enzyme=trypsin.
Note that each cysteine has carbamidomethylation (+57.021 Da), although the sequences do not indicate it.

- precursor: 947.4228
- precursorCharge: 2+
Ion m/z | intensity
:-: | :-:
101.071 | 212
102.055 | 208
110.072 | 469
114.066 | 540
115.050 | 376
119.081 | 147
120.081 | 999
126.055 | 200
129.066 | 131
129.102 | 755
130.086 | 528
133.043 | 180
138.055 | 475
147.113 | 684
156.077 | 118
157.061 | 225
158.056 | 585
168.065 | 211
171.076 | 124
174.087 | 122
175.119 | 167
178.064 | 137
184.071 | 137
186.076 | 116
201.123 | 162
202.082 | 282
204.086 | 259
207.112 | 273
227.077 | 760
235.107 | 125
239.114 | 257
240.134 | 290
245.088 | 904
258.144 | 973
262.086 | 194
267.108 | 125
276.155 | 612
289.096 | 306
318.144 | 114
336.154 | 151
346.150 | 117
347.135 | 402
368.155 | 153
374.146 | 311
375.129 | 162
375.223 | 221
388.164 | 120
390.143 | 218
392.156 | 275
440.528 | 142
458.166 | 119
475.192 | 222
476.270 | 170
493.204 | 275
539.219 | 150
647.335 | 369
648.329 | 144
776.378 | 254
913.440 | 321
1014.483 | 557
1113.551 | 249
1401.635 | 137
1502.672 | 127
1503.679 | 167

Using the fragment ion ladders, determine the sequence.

From precursor m/z 947.4228 and charge 2+, the neutral mass comes to 1892.831 Da.

The y series is read from the C-terminus and starts from water plus a proton (19.018):
y1 147.113: +128.095 = K
y2 276.155: +129.042 = E
y3 375.223: +99.068 = V
y4 476.270: +101.047 = T
y6 647.335: +171.065 = maybe G + N; order not shown
y7 776.378: +129.043 = E
y8 913.440: +137.062 = H
y9 1014.483: +101.043 = T
y10 1113.551: +99.068 = V
y12 1401.635: +288.084 = maybe C(+57.02) + Q; order not shown
Whole peptide (MH+) minus the last y ion: 492.20 = an unread stretch

For the b series, read from the N-terminus and start from a proton (1.007):
b1 158.056: +157.049 = N with the terminal +43.01
b2 245.088: +87.032 = S
b3 392.156: +147.068 = F
b4 493.204: +101.048 = T

Reading, N- to C-terminus: [Carbamyl]-NSFT<gap 288.084>VTHE<gap 171.065>TVEK (unresolved stretches are given as masses).

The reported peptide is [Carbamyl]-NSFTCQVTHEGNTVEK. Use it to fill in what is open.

- C[Carbamidomethyl]Q: calculated 288.089, observed 288.084
- GN: calculated 171.064, observed 171.065
Whole peptide: calculated 1892.832 Da, measured 1892.831.

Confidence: highly likely
Peak identities: 147.113 = y1 | 276.155 = y2 | 375.223 = y3 | 476.270 = y4 | 647.335 = y6 | 776.378 = y7 | 913.440 = y8 | 1014.483 = y9 | 1113.551 = y10 | 1401.635 = y12 | 158.056 = b1 | 245.088 = b2 | 392.156 = b3 | 493.204 = b4 | 129.102 = y1-H2O | 130.086 = y1-NH3 | 258.144 = y2-H2O | 227.077 = b2-H2O | 374.146 = b3-H2O | 375.129 = b3-NH3 | 475.192 = b4-H2O | 201.123 = internal VT | 207.112 = internal SF-CO | 235.107 = internal SF | 239.114 = internal TH | 262.086 = internal TC | 267.108 = internal HE | 289.096 = internal CQ | 318.144 = internal SFT-H2O | 336.154 = internal SFT | 368.155 = internal THE | 388.164 = internal CQV | 390.143 = internal TCQ | 101.071 = Q immonium | 102.055 = E immonium | 110.072 = H immonium | 120.081 = F immonium | 133.043 = C(cam) immonium